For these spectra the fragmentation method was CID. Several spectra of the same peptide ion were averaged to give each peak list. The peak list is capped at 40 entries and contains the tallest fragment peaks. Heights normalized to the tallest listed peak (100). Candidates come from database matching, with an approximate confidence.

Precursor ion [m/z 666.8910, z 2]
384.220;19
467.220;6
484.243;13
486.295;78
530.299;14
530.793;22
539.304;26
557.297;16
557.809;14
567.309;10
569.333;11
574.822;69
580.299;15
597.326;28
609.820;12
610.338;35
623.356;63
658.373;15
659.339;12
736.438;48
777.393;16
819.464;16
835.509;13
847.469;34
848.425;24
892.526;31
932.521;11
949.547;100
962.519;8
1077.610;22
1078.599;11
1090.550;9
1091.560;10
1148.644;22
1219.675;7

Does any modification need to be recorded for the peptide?
No, nothing to report.

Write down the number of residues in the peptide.
13 residues in total.

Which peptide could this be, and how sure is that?
IAAQGGVIHPITR, probability 99%

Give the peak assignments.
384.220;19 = b4
467.220;6 = ?
484.243;13 = ?
486.295;78 = y4
530.299;14 = y10-H2O++
530.793;22 = y10-NH3++
539.304;26 = y10++
557.297;16 = ?
557.809;14 = ?
567.309;10 = ?
569.333;11 = a7
574.822;69 = y11++
580.299;15 = b7-NH3
597.326;28 = b7
609.820;12 = ?
610.338;35 = y12++
623.356;63 = y5
658.373;15 = p-NH3++
659.339;12 = ?
736.438;48 = y6
777.393;16 = ?
819.464;16 = a9
835.509;13 = y7
847.469;34 = b9
848.425;24 = ?
892.526;31 = y8
932.521;11 = y9-NH3
949.547;100 = y9
962.519;8 = ?
1077.610;22 = y10
1078.599;11 = y10 isotope
1090.550;9 = ?
1091.560;10 = ?
1148.644;22 = y11
1219.675;7 = y12

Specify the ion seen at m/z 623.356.
The peak at m/z 623.356 belongs to y5, i.e. the last 5 residues (HPITR), charge 1+.

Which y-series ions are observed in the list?
y4, y5, y6, y7, y8, y9, y10, y11 and y12.

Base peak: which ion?
The peak at m/z 949.547 comes from y9, that is, the last 9 residues (GGVIHPITR), charge 1+.